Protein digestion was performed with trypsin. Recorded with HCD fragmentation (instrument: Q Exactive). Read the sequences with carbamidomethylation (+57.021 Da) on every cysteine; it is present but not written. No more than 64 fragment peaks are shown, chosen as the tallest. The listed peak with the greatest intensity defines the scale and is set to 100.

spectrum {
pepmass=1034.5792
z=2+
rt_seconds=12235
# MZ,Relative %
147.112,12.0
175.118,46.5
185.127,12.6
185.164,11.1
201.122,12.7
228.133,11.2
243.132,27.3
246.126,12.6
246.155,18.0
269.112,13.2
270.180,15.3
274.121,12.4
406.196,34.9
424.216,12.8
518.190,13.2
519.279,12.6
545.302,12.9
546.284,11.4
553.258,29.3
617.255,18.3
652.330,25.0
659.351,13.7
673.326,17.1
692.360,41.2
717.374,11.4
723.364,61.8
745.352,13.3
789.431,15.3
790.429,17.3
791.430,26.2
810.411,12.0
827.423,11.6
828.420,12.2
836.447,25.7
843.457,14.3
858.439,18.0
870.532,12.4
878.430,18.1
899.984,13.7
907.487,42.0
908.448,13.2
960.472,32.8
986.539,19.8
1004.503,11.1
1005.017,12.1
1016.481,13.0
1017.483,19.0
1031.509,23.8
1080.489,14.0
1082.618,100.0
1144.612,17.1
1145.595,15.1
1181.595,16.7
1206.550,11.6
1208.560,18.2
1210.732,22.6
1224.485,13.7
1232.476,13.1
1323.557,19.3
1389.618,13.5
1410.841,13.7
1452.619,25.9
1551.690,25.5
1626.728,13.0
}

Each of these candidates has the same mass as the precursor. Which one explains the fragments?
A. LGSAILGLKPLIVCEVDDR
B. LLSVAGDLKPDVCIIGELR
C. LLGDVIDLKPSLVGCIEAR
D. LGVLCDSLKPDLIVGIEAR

D, LGVLCDSLKPDLIVGIEAR.

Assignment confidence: almost certain, 99%
Explained peaks: 175.118 -> y1; 246.155 -> y2; 270.180 -> b3; 545.302 -> y5; 745.352 -> b7; 843.457 -> y15^2; 858.439 -> b8; 870.532 -> y8; 899.984 -> y16^2; 986.539 -> b9; 1082.618 -> y10; 1181.595 -> b11-NH3; 1210.732 -> y11; 1410.841 -> y13
Likely co-fragmented peptide: IEYIVEDGASDWPTFAEK, charge 2, m/z 1035.48; its peaks: 147.112 -> y1; 243.132 -> b2; 406.196 -> b3; 519.279 -> b4; 692.360 -> y6; 1080.489 -> y9; 1208.560 -> y11; 1452.619 -> y13; 1551.690 -> y14